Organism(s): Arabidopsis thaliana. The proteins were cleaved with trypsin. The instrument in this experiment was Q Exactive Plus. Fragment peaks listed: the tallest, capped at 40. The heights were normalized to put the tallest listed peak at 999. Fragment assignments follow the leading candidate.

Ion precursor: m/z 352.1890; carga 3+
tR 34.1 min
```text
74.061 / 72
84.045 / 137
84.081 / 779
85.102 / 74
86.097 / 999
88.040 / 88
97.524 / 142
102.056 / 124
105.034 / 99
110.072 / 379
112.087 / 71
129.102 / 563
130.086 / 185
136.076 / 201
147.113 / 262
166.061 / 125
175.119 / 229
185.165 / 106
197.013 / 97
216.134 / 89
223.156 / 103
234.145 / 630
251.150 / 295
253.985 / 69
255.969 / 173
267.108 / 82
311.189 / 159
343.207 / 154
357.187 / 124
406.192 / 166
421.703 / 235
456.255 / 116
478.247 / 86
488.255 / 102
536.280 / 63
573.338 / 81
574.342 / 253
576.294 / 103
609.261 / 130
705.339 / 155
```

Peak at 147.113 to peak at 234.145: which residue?
Observed 87.032, residue mass 87.032, matched to serine (S).

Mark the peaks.
86.097 [Imm-L/I], 84.081 [Imm-K-NH3], 234.145 [y2], 129.102 [y1-H2O], 110.072 [Imm-H], 251.150 [LH internal], 147.113 [y1], 421.703 [y8²⁺], 130.086 [y1-NH3], 406.192 [y4], 705.339 [y7], 84.045 [Imm-E-H2O], 102.056 [Imm-E], 185.165 [a2], 576.294 [y6], 223.156 [LH-CO internal], 216.134 [y2-H2O], 88.040 [Imm-D], 478.247 [y9²⁺], 267.108 [HE internal], 74.061 [y1²⁺], 536.280 [b5]

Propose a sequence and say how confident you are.
VLHEGLGDSK
Probability: 99%
Other candidates: nothing close

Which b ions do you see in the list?
b5.

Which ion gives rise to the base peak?
The ion observed at m/z 86.097 is Imm-L/I. It represents the immonium ion of leucine or isoleucine.

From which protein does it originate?
3-hydroxyacyl-CoA dehydrogenase family protein (At3g15290, Q9LDF5), residues 247 to 256; it is shared, with other genes numbering 2.

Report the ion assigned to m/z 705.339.
m/z 705.339 represents y7, namely the last 7 residues (EGLGDSK), charge 1+.